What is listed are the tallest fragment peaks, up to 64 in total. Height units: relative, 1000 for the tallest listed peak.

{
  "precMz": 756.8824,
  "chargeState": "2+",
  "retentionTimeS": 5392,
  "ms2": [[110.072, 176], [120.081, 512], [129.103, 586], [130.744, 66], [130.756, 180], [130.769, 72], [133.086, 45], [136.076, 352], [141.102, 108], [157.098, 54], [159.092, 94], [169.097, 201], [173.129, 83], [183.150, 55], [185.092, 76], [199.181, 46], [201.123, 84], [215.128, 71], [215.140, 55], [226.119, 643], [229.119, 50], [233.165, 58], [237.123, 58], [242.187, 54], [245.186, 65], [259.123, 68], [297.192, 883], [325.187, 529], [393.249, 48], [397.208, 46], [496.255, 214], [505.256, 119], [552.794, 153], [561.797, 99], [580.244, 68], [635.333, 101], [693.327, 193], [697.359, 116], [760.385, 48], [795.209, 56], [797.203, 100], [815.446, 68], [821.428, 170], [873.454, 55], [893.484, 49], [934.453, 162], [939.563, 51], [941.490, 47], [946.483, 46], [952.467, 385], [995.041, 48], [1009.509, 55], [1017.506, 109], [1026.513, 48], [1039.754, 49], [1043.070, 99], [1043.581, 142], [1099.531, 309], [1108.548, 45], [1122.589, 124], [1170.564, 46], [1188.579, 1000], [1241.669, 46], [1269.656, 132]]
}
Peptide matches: {"PAGVPMSTYLKMFA": "90%"}
PTMs: none; Elemental formula: C70H109N15O18S2; Calculated monoisotopic mass: 1511.7516 Da; Error: -0.9 ppm; Share of listed intensity explained: 57%; Bond coverage: 6 of 13; Protein match: Ubiquinol-cytochrome c reductase complex assembly factor 6 (UQCC6, Q69YU5); Stretches of unproven order: P1-A2, P5-S7, T8-L10, K11-M12, F13-A14
Fragment matches:
ion	m/z
y2	237.123
y4	496.255
y7	873.454
y10	1188.579
b2	169.097
b3	226.119
b4	325.187
b10	1017.506
y10-H2O	1170.564
a2	141.102
a4	297.192
int. GV-CO	129.103
int. GV	157.098
int. LK	242.187
int. PMSTY	580.244
int. PMSTYL	693.327
imm. F	120.081
imm. Y	136.076

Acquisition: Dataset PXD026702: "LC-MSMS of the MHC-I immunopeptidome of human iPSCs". In terms of species, the sample is from Homo sapiens. The study profiles MHC class I-presented peptides of human induced pluripotent stem cells to find pluripotency-associated peptides that could serve as shared tumor-specific antigens. Three iPSC lines were analysed either untreated or after interferon gamma treatment to raise MHC-I levels, each in two technical injections. Cell pellets lysed in detergent buffer, MHC-I complexes immunoprecipitated with W6/32 beads, acid-eluted, peptides desalted on C18 stage tips; nanoLC C18 (56 or 106 min gradient) on Q Exactive HF, positive mode, top-20 DDA. Sample details: strain: Fibro-iPSC; material: cells; treatment: untreated; extract: MHC class I immunoprecipitation (W6/32). Measurement was carried out with no protease digestion. Note that the instrument was Q Exactive HF.